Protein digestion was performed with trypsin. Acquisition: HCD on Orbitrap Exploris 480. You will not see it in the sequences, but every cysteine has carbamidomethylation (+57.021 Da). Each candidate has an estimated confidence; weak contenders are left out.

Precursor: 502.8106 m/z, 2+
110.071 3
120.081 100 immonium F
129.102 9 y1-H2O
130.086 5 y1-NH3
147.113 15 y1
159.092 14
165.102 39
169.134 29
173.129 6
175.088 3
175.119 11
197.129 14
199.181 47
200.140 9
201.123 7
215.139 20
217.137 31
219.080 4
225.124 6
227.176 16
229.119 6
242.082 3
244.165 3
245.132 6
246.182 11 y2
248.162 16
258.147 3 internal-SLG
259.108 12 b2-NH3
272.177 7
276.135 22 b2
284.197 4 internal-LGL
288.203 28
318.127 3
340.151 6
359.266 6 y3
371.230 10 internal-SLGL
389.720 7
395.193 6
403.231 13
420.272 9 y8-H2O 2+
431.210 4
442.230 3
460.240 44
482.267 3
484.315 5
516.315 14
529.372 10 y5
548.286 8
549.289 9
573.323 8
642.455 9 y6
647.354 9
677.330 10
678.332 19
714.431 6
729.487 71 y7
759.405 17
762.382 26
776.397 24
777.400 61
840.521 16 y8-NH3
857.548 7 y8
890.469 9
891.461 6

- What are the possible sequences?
  FQSLGLIVK
Match confidence: 0.99
Next best: none

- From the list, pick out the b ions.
  b2.